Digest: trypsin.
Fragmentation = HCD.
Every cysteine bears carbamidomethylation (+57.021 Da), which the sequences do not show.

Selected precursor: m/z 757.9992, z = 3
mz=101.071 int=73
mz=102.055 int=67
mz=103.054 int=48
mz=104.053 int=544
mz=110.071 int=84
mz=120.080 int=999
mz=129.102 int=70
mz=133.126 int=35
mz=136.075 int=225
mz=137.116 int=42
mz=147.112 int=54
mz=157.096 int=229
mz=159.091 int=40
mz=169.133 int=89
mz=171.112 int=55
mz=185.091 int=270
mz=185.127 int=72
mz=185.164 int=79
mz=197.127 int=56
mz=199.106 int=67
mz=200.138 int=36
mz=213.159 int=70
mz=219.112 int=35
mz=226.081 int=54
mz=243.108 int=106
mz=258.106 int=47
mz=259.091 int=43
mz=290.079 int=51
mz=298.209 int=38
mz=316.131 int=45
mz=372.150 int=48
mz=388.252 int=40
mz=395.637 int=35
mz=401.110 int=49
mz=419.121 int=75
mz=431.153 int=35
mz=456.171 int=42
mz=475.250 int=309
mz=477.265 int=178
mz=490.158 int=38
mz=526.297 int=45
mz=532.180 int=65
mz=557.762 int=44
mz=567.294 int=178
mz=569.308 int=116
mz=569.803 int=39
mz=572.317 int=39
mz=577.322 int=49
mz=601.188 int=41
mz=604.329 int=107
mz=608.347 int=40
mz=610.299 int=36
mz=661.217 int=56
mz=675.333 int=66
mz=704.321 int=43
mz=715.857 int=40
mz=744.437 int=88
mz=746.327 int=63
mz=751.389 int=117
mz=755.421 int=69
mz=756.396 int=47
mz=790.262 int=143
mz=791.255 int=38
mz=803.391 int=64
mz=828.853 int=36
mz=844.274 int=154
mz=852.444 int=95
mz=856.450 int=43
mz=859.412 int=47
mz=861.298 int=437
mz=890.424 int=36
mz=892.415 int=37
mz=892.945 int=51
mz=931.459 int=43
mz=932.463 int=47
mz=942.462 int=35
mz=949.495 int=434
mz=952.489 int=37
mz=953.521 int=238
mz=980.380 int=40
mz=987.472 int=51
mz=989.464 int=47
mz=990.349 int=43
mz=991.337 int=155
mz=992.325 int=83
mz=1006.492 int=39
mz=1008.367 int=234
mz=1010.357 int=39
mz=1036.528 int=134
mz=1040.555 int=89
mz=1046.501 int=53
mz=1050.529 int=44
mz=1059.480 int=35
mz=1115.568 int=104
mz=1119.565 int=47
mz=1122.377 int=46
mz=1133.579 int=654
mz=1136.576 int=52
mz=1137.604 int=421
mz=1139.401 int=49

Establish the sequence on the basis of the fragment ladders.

Precursor record: m/z 757.9992 | charge 3+ | neutral mass 2270.976 Da.

The y ladder begins at 19.018 (water plus a proton) and is read from the C-terminus:
y1 147.112: +128.094 = K
y3 388.252: +241.140 = tentatively L/I + Q, order unknown
y5 604.329: +216.077 = tentatively D + T, or E + S, order unknown
y6 751.389: +147.060 = F
y7 852.444: +101.055 = T
y8 949.495: +97.051 = P
y9 1036.528: +87.033 = S
y10 1133.579: +97.051 = P
The whole peptide (MH+) lies 1138.40 above the last y ion, matching a gap, not read here

The b series is read from the N-terminus and starts from a proton (1.007):
b2 243.108: +242.101 = tentatively N + Q, order unknown
b3 372.150: +129.042 = E
b4 532.180: +160.030 = C(+57.02)
b5 661.217: +129.037 = E
b6 790.262: +129.045 = E
b7 861.298: +71.036 = A
b8 1008.367: +147.069 = F
b9 1139.401: +131.034 = M

These singly charged ions give only part of the sequence: <gap 242.101>ECEEAFMPSPTF<gap 216.077><gap 241.140>K.

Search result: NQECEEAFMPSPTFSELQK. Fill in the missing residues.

242.101 = NQ (calculated 242.102)
216.077 = SE (calculated 216.075)
241.140 = LQ (calculated 241.143)
Total: 2270.982 Da calculated, 2270.976 Da from the precursor.

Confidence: 99%
Peaks accounted for:
- immonium F, 120.080
- y10, 1133.579
- immonium M, 104.053
- b7, 861.298
- y8, 949.495
- y8^2, 475.250
- internal-PS, 185.091
- b8, 1008.367
- internal-PS-CO, 157.096
- y10^2, 567.294
- b8-NH3, 991.337
- b7-NH3, 844.274
- b6, 790.262
- y9, 1036.528
- y6, 751.389
- y5, 604.329
- b2, 243.108
- y10-H2O, 1115.568
- y7, 852.444
- internal-ECE, 419.121
- immonium Q, 101.071
- y1-H2O, 129.102
- internal-PT, 199.106
- immonium E, 102.055
- internal-PTFSEL, 675.333
- b4, 532.180
- b5, 661.217
- internal-PT-CO, 171.112
- y1, 147.112
- b2-NH3, 226.081
- internal-EC, 290.079
- internal-ECE-H2O, 401.110
- b9, 1139.401
- b3, 372.150
- y8-NH3, 932.463
- internal-QE, 258.106
- b9-NH3, 1122.377
- internal-MPS, 316.131
- b8-H2O, 990.349
- internal-EE, 259.091
- y3, 388.252
- internal-CEEA, 490.158
- internal-AF, 219.112